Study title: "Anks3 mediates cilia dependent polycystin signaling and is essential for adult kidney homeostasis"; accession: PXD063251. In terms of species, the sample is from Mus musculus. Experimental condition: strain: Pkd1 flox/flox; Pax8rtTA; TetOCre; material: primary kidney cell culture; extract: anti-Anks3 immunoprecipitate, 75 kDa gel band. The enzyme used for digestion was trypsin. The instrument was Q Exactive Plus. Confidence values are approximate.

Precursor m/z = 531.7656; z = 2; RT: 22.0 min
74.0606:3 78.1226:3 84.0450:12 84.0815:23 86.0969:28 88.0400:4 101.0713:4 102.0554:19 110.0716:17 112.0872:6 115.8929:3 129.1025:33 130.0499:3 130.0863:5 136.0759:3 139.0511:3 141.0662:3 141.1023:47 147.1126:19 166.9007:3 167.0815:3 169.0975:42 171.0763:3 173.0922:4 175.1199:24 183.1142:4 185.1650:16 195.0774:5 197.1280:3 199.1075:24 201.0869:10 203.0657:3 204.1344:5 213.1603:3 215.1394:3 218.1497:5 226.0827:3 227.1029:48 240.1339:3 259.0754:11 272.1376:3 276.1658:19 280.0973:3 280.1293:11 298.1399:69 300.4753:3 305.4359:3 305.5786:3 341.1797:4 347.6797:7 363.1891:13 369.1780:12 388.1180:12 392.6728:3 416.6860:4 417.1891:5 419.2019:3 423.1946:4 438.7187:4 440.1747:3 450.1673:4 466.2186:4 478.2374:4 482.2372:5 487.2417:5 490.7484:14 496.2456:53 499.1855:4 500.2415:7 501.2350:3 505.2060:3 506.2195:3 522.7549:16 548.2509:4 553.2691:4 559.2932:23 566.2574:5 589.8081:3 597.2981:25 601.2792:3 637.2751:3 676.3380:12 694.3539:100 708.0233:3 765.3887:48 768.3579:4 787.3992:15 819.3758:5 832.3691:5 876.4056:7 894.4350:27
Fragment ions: [(147.1126, "y1"), (363.1891, "y3"), (500.2415, "y4"), (597.2981, "y5"), (694.3539, "y6"), (347.6797, "y6++"), (765.3887, "y7"), (894.4350, "y8"), (496.2456, "y9++"), (169.0975, "b2"), (298.1399, "b3"), (369.1780, "b4"), (129.1025, "y1-H2O"), (130.0863, "y1-NH3"), (482.2372, "y4-H2O"), (676.3380, "y6-H2O"), (438.7187, "y8-H2O++"), (487.2417, "y9-H2O++"), (280.1293, "b3-H2O"), (141.1023, "a2"), (341.1797, "a4"), (522.7549, "parent-H2O++"), (173.0922, "int. EA-CO"), (199.1075, "int. PE-CO"), (201.0869, "int. EA"), (227.1029, "int. PE"), (419.2019, "int. PPHS"), (84.0450, "Imm-E-H2O"), (84.0815, "Imm-K-NH3"), (102.0554, "Imm-E"), (110.0716, "Imm-H")]
Peptide: APEAPPHSEK 0.99
Molecular formula: C46H71N13O16 | Precursor error: +2.3 ppm | Cleavages seen: 8 of 9 | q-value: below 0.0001 | Protein match: SPATS2-like protein (Spats2l, Q91WJ7) | Position in protein: 498-507 | Order not shown by the fragments: S8-E9